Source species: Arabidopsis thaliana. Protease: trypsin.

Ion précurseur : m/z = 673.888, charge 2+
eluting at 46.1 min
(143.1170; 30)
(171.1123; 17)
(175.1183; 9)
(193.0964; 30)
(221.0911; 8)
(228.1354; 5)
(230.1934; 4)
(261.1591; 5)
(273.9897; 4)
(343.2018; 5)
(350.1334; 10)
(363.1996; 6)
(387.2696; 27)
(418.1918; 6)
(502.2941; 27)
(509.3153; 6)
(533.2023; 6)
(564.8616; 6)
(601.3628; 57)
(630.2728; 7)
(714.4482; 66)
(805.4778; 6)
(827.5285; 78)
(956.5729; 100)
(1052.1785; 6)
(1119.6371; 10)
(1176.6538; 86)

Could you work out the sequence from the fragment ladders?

The precursor sits at m/z 673.888 with charge 2+, so the neutral mass is 1345.761 Da.

y ions, from the C-terminus, starting at water plus a proton (19.018):
y1 175.1183: +156.1005 = R
y3 387.2696: +212.1513 = a gap that fits L/I + V (order open)
y4 502.2941: +115.0245 = D
y5 601.3628: +99.0687 = V
y6 714.4482: +113.0854 = L/I
y7 827.5285: +113.0803 = L/I
y8 956.5729: +129.0444 = E
y9 1119.6371: +163.0642 = Y
y10 1176.6538: +57.0167 = G
Delta mass, final y ion to intact peptide (MH+): 170.11 = a gap that fits A + V, or G + L/I (order open)

Start at 1.007 (a proton) and follow the b series from the N-terminus:
b2 171.1123: +170.1050 = a gap that fits A + V, or G + L/I (order open)
b3 228.1354: +57.0231 = G

So far the sequence reads <gap 170.1050>GYELLVD<gap 212.1513>R, with masses in place of the unread parts. Read L as L or I.

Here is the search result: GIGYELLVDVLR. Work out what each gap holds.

170.1050 Da is GI, whose residues add up to 170.106.
212.1513 Da is VL, whose residues add up to 212.152.
Its calculated mass is 1345.761 Da, and the precursor gives 1345.761.

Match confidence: 0.99
Annotated peaks:
y1 175.1183
y3 387.2696
y4 502.2941
y5 601.3628
y6 714.4482
y7 827.5285
y8 956.5729
y9 1119.6371
y10 1176.6538
b2 171.1123
b3 228.1354
a2 143.1170
internal-GY-28 193.0964
internal-GY 221.0911
internal-GYE 350.1334